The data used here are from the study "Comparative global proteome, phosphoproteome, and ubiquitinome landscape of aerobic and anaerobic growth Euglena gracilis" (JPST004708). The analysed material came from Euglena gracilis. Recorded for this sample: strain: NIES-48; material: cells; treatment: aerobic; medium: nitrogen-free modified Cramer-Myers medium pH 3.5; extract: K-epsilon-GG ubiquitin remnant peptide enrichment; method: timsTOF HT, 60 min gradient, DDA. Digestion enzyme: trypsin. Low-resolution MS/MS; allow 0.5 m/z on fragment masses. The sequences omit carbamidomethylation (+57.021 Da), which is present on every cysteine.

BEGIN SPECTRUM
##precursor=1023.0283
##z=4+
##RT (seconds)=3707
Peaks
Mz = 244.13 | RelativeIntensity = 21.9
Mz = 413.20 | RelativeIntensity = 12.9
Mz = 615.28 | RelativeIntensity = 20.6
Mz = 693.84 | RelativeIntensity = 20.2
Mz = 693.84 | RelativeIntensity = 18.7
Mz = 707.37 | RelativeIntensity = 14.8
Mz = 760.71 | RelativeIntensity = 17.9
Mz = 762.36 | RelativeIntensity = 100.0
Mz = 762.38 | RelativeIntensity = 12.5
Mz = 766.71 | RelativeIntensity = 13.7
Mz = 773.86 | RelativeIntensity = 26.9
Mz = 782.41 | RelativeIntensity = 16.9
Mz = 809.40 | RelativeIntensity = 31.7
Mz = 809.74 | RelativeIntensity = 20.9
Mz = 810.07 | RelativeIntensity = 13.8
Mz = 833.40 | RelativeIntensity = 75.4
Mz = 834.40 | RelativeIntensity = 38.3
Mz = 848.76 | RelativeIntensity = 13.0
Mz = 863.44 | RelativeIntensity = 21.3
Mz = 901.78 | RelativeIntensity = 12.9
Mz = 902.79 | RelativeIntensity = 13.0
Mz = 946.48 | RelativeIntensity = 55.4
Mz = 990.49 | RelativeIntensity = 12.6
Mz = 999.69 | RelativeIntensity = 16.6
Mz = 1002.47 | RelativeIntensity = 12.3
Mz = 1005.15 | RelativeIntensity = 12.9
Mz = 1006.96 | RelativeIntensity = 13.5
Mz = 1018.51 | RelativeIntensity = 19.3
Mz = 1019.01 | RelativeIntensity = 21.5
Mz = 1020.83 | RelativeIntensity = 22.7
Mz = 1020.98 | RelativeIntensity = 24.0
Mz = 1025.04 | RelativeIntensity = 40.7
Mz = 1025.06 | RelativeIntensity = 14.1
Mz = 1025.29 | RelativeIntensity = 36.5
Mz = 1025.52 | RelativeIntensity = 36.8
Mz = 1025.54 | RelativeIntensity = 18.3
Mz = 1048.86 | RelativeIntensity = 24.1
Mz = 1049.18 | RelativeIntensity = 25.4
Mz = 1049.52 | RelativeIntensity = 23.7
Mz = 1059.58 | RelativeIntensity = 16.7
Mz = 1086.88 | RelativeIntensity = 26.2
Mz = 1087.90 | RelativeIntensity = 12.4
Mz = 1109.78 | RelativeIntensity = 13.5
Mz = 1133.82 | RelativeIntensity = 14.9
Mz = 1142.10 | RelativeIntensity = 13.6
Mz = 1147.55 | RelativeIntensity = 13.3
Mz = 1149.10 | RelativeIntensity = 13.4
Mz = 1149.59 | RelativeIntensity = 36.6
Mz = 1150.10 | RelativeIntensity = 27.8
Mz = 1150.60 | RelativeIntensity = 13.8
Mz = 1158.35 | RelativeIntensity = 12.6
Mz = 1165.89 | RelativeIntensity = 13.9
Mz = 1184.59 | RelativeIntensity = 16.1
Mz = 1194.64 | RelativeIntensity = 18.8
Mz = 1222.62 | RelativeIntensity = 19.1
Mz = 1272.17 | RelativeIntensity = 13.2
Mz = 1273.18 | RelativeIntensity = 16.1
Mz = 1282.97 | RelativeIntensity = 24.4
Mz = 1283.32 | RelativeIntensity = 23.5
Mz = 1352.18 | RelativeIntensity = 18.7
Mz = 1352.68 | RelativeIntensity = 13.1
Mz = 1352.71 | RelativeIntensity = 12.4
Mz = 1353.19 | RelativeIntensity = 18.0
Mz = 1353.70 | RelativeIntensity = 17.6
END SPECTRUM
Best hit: LSDYKGKYVVLFFYPLDFTFVCPTEIIAFNDAAPK (prob. 90%)
Mods: only the fixed ones
Molecular formula: C198H286N40O52S
Error: +3.8 ppm
Matched intensity: 45%
Cleavages seen: 12 of 34
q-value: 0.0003
Protein: thioredoxin-dependent peroxiredoxin (prx1, W8VZ53)
Ion assignments: y2 = 244.13, y6 = 615.28, y13(2+) = 693.84, b12(2+) = 707.37, y7 = 762.36, b19(3+) = 766.71, y14(2+) = 773.86, y8 = 833.40, y8 13C = 834.40, b21(3+) = 848.76, y9 = 946.48, precursor-18(4+) = 1018.51, y18(2+) = 1020.98, b17(2+) = 1025.04, b26(3+) = 1048.86, y10 = 1059.58, b19(2+) = 1149.59, b20(2+) = 1222.62, b21(2+) = 1272.17, b33(3+) = 1282.97, b22(2+) = 1352.18